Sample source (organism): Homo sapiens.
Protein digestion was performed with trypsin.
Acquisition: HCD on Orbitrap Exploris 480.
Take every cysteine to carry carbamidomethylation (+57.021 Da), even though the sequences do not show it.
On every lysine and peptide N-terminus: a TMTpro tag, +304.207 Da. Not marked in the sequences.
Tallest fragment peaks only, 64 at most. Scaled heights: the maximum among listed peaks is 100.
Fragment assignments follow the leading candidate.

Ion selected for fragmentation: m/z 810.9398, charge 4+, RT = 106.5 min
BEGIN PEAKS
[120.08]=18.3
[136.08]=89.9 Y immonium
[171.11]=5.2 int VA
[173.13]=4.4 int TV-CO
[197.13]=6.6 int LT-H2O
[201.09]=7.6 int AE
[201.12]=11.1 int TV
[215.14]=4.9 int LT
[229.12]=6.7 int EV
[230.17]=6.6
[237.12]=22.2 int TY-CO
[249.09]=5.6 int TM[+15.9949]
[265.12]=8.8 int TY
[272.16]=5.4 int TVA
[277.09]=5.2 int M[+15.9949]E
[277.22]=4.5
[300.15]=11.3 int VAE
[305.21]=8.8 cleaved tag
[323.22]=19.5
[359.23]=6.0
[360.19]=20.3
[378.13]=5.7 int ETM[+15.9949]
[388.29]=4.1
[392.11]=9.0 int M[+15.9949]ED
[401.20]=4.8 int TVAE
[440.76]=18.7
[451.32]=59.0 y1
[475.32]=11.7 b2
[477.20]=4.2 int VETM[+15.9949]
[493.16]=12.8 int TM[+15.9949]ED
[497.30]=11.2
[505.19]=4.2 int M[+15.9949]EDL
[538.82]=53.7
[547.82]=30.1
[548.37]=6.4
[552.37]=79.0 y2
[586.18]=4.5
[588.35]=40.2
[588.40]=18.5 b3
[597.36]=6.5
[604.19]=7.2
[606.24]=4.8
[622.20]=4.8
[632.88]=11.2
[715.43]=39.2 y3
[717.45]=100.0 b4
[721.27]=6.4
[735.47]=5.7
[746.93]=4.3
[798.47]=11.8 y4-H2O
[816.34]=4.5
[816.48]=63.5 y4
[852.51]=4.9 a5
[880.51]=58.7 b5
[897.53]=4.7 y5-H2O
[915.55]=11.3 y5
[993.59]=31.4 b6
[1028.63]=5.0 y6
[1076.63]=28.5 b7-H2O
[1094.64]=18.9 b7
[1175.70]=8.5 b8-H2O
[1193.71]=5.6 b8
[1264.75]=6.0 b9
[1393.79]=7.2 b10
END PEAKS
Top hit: GILEYLTVAEVVETM[+15.9949]EDLVTYTK
Certainty: firm
Competing matches: none
Modifications: oxidation on M15
Chemical formula: C134[13C]14H240N26[15N]4O47S
Monoisotopic mass: 3239.7384 Da
Matched intensity: 73%
Bonds covered: 15 of 22
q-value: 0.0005
Measured neutral mass: 3239.730 Da
Order not shown by the fragments: G1-I2, V11-D17